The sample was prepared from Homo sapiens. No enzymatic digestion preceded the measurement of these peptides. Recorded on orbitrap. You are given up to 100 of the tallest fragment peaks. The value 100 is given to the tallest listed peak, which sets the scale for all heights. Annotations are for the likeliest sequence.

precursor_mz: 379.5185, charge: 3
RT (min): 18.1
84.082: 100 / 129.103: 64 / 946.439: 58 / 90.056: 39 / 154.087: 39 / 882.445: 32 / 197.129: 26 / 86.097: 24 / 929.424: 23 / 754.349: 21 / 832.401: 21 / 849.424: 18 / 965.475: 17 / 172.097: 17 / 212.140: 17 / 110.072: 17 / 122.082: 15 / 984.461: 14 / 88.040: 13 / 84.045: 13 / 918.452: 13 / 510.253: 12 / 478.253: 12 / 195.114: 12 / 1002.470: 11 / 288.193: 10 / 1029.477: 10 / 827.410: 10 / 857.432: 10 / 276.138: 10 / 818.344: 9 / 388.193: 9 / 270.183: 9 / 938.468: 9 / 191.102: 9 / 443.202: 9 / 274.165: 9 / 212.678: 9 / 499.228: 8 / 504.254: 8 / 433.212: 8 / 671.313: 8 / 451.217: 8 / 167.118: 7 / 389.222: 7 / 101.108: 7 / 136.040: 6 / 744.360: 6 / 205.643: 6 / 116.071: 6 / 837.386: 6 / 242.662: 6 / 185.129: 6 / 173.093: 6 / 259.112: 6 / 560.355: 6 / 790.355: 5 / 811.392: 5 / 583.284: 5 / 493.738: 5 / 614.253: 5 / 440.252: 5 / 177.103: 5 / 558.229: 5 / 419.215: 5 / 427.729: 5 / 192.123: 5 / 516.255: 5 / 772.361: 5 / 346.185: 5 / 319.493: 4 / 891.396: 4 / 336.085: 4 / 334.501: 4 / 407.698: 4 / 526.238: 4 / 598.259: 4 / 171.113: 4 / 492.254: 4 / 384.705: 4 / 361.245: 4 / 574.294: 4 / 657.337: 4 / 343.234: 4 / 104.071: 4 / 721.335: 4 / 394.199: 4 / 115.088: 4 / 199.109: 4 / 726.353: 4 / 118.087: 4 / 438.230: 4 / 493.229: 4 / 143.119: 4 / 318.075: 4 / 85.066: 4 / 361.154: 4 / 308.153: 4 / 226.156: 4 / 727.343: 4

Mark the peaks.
{"84.082": "Imm-K-NH3", "946.439": "b8", "90.056": "y1", "882.445": "b8-CH4SO", "86.097": "Imm-L/I", "929.424": "b8-NH3", "832.401": "b7", "212.140": "b2-CH4SO", "88.040": "Imm-D", "918.452": "a8", "195.114": "b3 2+", "1029.477": "b9-H2O", "276.138": "b2", "388.193": "b6 2+", "191.102": "y2", "443.202": "internal DRGN", "504.254": "b4", "389.222": "b3", "101.108": "a1", "173.093": "y2-H2O", "259.112": "b2-NH3", "440.252": "b4-CH4SO", "407.698": "b7-H2O 2+"}

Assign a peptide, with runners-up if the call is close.
KM(ox)LDDRGNTA
Confidence: confident, 99%
Could also be: none close

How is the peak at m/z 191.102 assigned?
Peak m/z 191.102 -> y2: the last 2 residues (TA), charge 1+.

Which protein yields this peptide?
Arginine--tRNA ligase, cytoplasmic (RARS1, P54136), residues 522 to 531.